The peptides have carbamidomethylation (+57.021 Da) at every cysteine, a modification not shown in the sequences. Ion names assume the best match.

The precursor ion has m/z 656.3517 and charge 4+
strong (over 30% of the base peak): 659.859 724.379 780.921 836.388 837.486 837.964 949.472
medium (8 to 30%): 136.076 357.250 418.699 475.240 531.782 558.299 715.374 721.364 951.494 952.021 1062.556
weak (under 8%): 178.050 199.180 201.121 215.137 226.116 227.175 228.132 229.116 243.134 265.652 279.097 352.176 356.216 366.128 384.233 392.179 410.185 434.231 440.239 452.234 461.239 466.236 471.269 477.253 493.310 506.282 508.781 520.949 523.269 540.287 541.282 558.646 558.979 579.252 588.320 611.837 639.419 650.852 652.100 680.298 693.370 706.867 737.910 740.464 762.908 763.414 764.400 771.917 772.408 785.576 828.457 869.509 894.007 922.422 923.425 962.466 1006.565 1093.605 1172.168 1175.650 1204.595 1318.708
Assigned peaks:
- 357.250: y3
- 639.419: y6
- 740.464: y7
- 869.509: y8
- 1006.565: y9
- 1093.605: y10
- 1318.708: y12
- 659.859: y12(2+)
- 440.239: y12(3+)
- 724.379: y13(2+)
- 780.921: y14(2+)
- 520.949: y14(3+)
- 558.646: y15(3+)
- 894.007: y16(2+)
- 384.233: b3
- 471.269: b4
- 558.299: b5
- 721.364: b6
- 836.388: b7
- 418.699: b7(2+)
- 949.472: b8
- 475.240: b8(2+)
- 1062.556: b9
- 531.782: b9(2+)
- 1175.650: b10
- 588.320: b10(2+)
- 650.852: y12-18(2+)
- 715.374: y13-18(2+)
- 771.917: y14-18(2+)
- 772.408: y14-17(2+)
- 828.457: y15-18(2+)
- 540.287: b5-18
- 352.176: b6-18(2+)
- 410.185: b7-17(2+)
- 466.236: b8-18(2+)
- 523.269: b9-17(2+)
- 693.370: a6
- 652.100: precursor-17(4+)
- 199.180: int LL-28
- 201.121: int DL-28
- 215.137: int IE-28
- 226.116: int PQ
- 227.175: int LL
- 228.132: int LN
- 229.116: int DL
- 243.134: int IE
- 279.097: int YD
- 356.216: int LIE
- 366.128: int SYD
- 392.179: int YDL
- 493.310: int PGKPL
- 579.252: int PQSHE
- 680.298: int PQSHET
- 136.076: Imm-Y
- 558.979: y15(3+)+i
Suggested sequence: RLNSSYDLLIEPQSHETPGKPLK
Conf.: 99%
Molecular formula: C116H188N32O37 | Theoretical neutral mass: 2621.3813 Da | Error: -1.4 ppm | Matched intensity: 83% | Bond coverage: 15 of 22 | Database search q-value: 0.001 | Protein: Pre-mRNA-splicing factor ATP-dependent RNA helicase-like protein cdc28 (cdc28, Q10752) | Location: 92-114 | Taxon: Schizosaccharomyces pombe | Measured neutral mass: 2621.378 Da | Specificity: one end was not made by the enzyme | Residues whose order the peaks leave open: R1-N3, P12-Q13, P18-K20, P21-K23

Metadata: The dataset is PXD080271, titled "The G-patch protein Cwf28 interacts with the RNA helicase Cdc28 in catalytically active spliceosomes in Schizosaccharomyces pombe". Taxonomy: Schizosaccharomyces pombe. The sample: strain: h- cwf28-TAP::KanMX4; genotype: Cwf28 C-terminally TAP-tagged; material: tandem affinity purification eluate from cells; treatment: bait: Cwf28-TAP; medium: YE + 5S, 32 °C; extract: tandem affinity purification, tryptic digest. Peptides were generated by digestion with trypsin. Recorded with HCD fragmentation (instrument: LTQ Orbitrap Elite).